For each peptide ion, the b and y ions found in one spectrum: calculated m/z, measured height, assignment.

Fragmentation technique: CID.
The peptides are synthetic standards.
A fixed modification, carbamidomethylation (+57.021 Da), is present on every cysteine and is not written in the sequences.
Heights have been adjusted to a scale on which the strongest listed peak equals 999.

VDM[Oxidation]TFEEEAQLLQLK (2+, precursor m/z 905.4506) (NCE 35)
260.197 ... 39 y2
362.138 ... 74 b3
388.255 ... 660 y3
463.186 ... 72 b4
501.340 ... 655 y4
600.827 ... 2 y10^2+
610.254 ... 214 b5
614.424 ... 614 y5
674.361 ... 2 y11^2+
724.885 ... 29 y12^2+
739.297 ... 222 b6
742.482 ... 545 y6
798.403 ... 192 y13^2+
813.519 ... 581 y7
855.916 ... 85 y14^2+
868.339 ... 175 b7
942.562 ... 467 y8
997.382 ... 238 b8
1068.419 ... 336 b9
1071.604 ... 610 y9
1196.478 ... 384 b10
1200.647 ... 916 y10
1309.562 ... 700 b11
1347.715 ... 229 y11
1422.646 ... 999 b12
1448.763 ... 215 y12
1550.704 ... 363 b13
1595.799 ... 5 y13
1663.788 ... 251 b14
1710.825 ... 7 y14

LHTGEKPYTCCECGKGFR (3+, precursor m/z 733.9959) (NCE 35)
251.150 ... 290 b2
322.187 ... 22 y2
352.198 ... 93 b3
362.682 ... 76 y6^2+
379.209 ... 86 y3
382.208 ... 16 b7^2+
409.219 ... 4 b4
427.203 ... 19 y7^2+
463.740 ... 15 b8^2+
507.218 ... 49 y8^2+
507.304 ... 49 y4
514.264 ... 32 b9^2+
538.262 ... 80 b5
564.325 ... 140 y5
587.234 ... 54 y9^2+
594.279 ... 52 b10^2+
637.757 ... 102 y10^2+
666.357 ... 84 b6
674.295 ... 162 b11^2+
719.289 ... 279 y11^2+
738.816 ... 10 b12^2+
763.410 ... 28 b7
767.815 ... 331 y12^2+
818.831 ... 50 b13^2+
847.342 ... 42 b14^2+
853.398 ... 61 y7
896.384 ... 73 y14^2+
911.389 ... 127 b15^2+
924.895 ... 999 y15^2+
926.473 ... 311 b8
939.900 ... 51 b16^2+
1013.429 ... 144 y8
1013.434 ... 144 b17^2+
1027.521 ... 36 b9
1043.948 ... 35 y17^2+
1173.460 ... 35 y9
1187.551 ... 11 b10
1274.507 ... 8 y10
1347.582 ... 4 b11
1476.625 ... 6 b12
1534.624 ... 44 y12
1693.677 ... 3 b14

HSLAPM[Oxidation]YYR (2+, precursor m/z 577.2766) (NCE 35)
175.119 ... 23 y1
225.098 ... 583 b2
253.640 ... 1 b5^2+
324.644 ... 3 y4^2+
327.157 ... 6 b6^2+
338.182 ... 209 y2
373.171 ... 38 y5^2+
409.219 ... 569 b4
465.231 ... 2 y7^2+
490.221 ... 12 b8^2+
501.246 ... 36 y3
506.272 ... 6 b5
508.747 ... 18 y8^2+
648.281 ... 6 y4
653.308 ... 17 b6
745.334 ... 999 y5
816.371 ... 630 y6
929.455 ... 935 y7
979.434 ... 34 b8
1016.487 ... 619 y8

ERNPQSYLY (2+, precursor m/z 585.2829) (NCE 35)
182.081 ... 60 y1
249.127 ... 15 b4^2+
286.151 ... 23 b2
295.165 ... 128 y2
313.156 ... 1 b5^2+
356.672 ... 2 b6^2+
400.194 ... 26 b3
438.204 ... 132 b7^2+
458.229 ... 40 y3
494.746 ... 999 b8^2+
497.247 ... 7 b4
520.762 ... 6 y8^2+
545.261 ... 46 y4
625.305 ... 110 b5
673.319 ... 3 y5
712.337 ... 62 b6
770.372 ... 30 y6
875.401 ... 219 b7
884.415 ... 32 y7
988.485 ... 221 b8
1040.516 ... 1 y8

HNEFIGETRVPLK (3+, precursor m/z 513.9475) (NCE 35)
147.113 ... 23 y1
179.128 ... 4 y3^2+
191.079 ... 24 b3^2+
252.109 ... 127 b2
260.197 ... 30 y2
264.614 ... 13 b4^2+
321.156 ... 33 b5^2+
349.666 ... 29 b6^2+
357.237 ... 999 y6^2+
357.250 ... 999 y3
381.152 ... 95 b3
414.188 ... 78 b7^2+
450.269 ... 154 y8^2+
456.318 ... 124 y4
464.712 ... 115 b8^2+
528.220 ... 151 b4
542.762 ... 103 b9^2+
580.345 ... 86 y10^2+
592.296 ... 309 b10^2+
612.419 ... 62 y5
640.823 ... 233 b11^2+
641.304 ... 233 b5
644.867 ... 246 y11^2+
697.365 ... 885 b12^2+
698.326 ... 191 b6
701.888 ... 637 y12^2+
713.467 ... 94 y6
827.368 ... 134 b7
842.509 ... 43 y7
899.531 ... 137 y8
928.416 ... 18 b8
1012.615 ... 18 y9
1084.517 ... 6 b9
1183.585 ... 4 b10

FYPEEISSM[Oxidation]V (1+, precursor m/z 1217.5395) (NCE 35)
352.154 ... 2 y3
408.192 ... 4 b3
439.186 ... 15 y4
537.234 ... 6 b4
552.270 ... 57 y5
666.277 ... 39 b5
681.312 ... 35 y6
779.361 ... 289 b6
810.355 ... 7 y7
866.393 ... 103 b7
907.408 ... 999 y8
953.425 ... 103 b8
1070.471 ... 12 y9
1100.460 ... 233 b9

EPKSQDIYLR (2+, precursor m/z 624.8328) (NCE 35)
175.119 ... 4 y1
227.103 ... 6 b2
288.203 ... 27 y2
340.192 ... 1 y5^2+
343.161 ... 2 b6^2+
355.198 ... 8 b3
442.230 ... 10 b4
447.738 ... 1 y7^2+
451.266 ... 95 y3
511.785 ... 417 y8^2+
560.311 ... 999 y9^2+
564.350 ... 196 y4
570.288 ... 13 b5
679.377 ... 69 y5
685.315 ... 35 b6
798.399 ... 5 b7
807.436 ... 46 y6
894.468 ... 178 y7
961.463 ... 3 b8
1022.563 ... 19 y8
1074.547 ... 14 b9
1119.616 ... 1 y9

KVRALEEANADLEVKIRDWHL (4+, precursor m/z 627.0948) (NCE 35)
190.136 ... 9 b5^3+
228.124 ... 56 y3^2+
228.158 ... 56 b4^2+
228.171 ... 56 b2
233.150 ... 8 b6^3+
242.794 ... 41 y5^3+
269.161 ... 93 y2
276.164 ... 22 b7^3+
280.489 ... 11 y6^3+
284.700 ... 32 b5^2+
299.843 ... 7 b8^3+
323.187 ... 11 y7^3+
349.221 ... 91 b6^2+
356.210 ... 32 y8^3+
361.537 ... 21 b10^3+
363.688 ... 8 y5^2+
384.272 ... 27 b3
399.224 ... 37 y9^3+
399.879 ... 41 b11^3+
413.743 ... 77 b7^2+
420.230 ... 61 y6^2+
436.919 ... 108 y10^3+
449.261 ... 226 b8^2+
455.240 ... 515 y3
455.309 ... 515 b4
475.261 ... 57 y11^3+
480.588 ... 36 b13^3+
484.277 ... 106 y7^2+
498.940 ... 112 y12^3+
506.283 ... 248 b9^2+
513.611 ... 200 b14^3+
533.811 ... 355 y8^2+
536.955 ... 135 y13^3+
541.801 ... 200 b10^2+
556.309 ... 26 b15^3+
560.634 ... 314 y14^3+
568.393 ... 98 b5
570.267 ... 299 y4
598.333 ... 508 y9^2+
599.315 ... 999 b11^2+
603.648 ... 141 y15^3+
646.037 ... 92 b17^3+
654.875 ... 446 y10^2+
655.857 ... 208 b12^2+
697.436 ... 179 b6
712.388 ... 604 y11^2+
720.378 ... 218 b13^2+
726.368 ... 81 y5
746.406 ... 70 b19^3+
747.907 ... 654 y12^2+
760.069 ... 107 y19^3+
769.912 ... 196 b14^2+
792.092 ... 377 b20^3+
793.092 ... 538 y20^3+
804.928 ... 915 y13^2+
826.478 ... 247 b7
833.960 ... 62 b15^2+
839.452 ... 199 y6
840.447 ... 380 y14^2+
890.502 ... 59 b16^2+
897.515 ... 140 b8
904.968 ... 226 y15^2+
967.547 ... 50 y7
968.552 ... 37 b17^2+
969.489 ... 83 y16^2+
1011.558 ... 32 b9
1066.616 ... 35 y8
1082.595 ... 23 b10
1139.601 ... 2 y19^2+
1195.658 ... 9 y9
1197.622 ... 10 b11
1423.769 ... 4 y11

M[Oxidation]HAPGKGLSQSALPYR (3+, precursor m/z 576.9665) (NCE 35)
175.119 ... 17 y1
218.121 ... 23 y3^2+
227.099 ... 2 b4^2+
285.102 ... 244 b2
310.182 ... 3 y5^2+
338.182 ... 50 y2
348.168 ... 8 b7^2+
356.139 ... 361 b3
404.710 ... 24 b8^2+
435.235 ... 297 y3
448.226 ... 32 b9^2+
453.191 ... 37 b4
461.243 ... 9 y8^2+
510.213 ... 18 b5
512.256 ... 78 b10^2+
546.296 ... 76 y10^2+
548.319 ... 199 y4
555.772 ... 694 b11^2+
591.290 ... 51 b12^2+
610.343 ... 33 y11^2+
619.356 ... 171 y5
638.854 ... 65 y12^2+
647.832 ... 65 b13^2+
687.380 ... 999 y13^2+
695.329 ... 12 b7
696.359 ... 15 b14^2+
706.388 ... 269 y6
722.899 ... 629 y14^2+
777.890 ... 18 b15^2+
791.428 ... 90 y15^2+
808.413 ... 47 b8
834.447 ... 83 y7
895.445 ... 20 b9
921.479 ... 96 y8
1023.504 ... 5 b10
1034.563 ... 10 y9
1091.584 ... 46 y10
1110.536 ... 1 b11
1181.573 ... 2 b12
1219.679 ... 1 y11
1276.701 ... 2 y12
1294.657 ... 1 b13
1373.754 ... 3 y13

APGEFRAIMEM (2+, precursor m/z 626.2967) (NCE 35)
169.097 ... 1 b2
226.119 ... 9 b3
279.101 ... 73 y2
329.669 ... 14 b6^2+
355.161 ... 68 b4
365.188 ... 9 b7^2+
410.141 ... 196 y3
421.730 ... 35 b8^2+
449.220 ... 25 y7^2+
487.250 ... 97 b9^2+
502.230 ... 35 b5
523.225 ... 23 y4
542.252 ... 76 y9^2+
551.771 ... 999 b10^2+
590.778 ... 658 y10^2+
594.263 ... 277 y5
658.331 ... 66 b6
729.368 ... 58 b7
750.364 ... 64 y6
842.452 ... 500 b8
897.432 ... 173 y7
973.492 ... 412 b9
1026.475 ... 26 y8
1083.496 ... 157 y9
1102.535 ... 104 b10
1180.549 ... 7 y10

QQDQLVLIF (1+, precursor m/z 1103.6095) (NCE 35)
372.151 ... 30 b3
500.210 ... 19 b4
604.407 ... 5 y5
613.294 ... 66 b5
712.362 ... 125 b6
825.446 ... 300 b7
938.531 ... 999 b8

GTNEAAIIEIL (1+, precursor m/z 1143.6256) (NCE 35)
402.162 ... 2 b4
473.199 ... 3 b5
487.313 ... 4 y4
544.236 ... 10 b6
600.397 ... 18 y5
657.320 ... 118 b7
671.434 ... 7 y6
742.471 ... 17 y7
770.404 ... 190 b8
871.513 ... 21 y8
899.447 ... 395 b9
985.556 ... 6 y9
1012.531 ... 999 b10

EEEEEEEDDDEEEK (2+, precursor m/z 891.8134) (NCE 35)
259.092 ... 91 b2
276.155 ... 39 y2
388.135 ... 237 b3
405.198 ... 59 y3
504.686 ... 6 y8^2+
517.178 ... 100 b4
534.241 ... 101 y4
569.207 ... 8 y9^2+
633.728 ... 11 y10^2+
646.220 ... 117 b5
649.268 ... 192 y5
698.250 ... 63 y11^2+
762.771 ... 174 y12^2+
764.294 ... 344 y6
775.263 ... 146 b6
827.292 ... 34 y13^2+
879.321 ... 809 y7
904.305 ... 69 b7
1008.364 ... 932 y8
1019.332 ... 84 b8
1134.359 ... 68 b9
1137.407 ... 999 y9
1249.386 ... 111 b10
1266.449 ... 485 y10
1378.429 ... 88 b11
1395.492 ... 177 y11
1507.471 ... 73 b12
1524.534 ... 108 y12
1636.514 ... 83 b13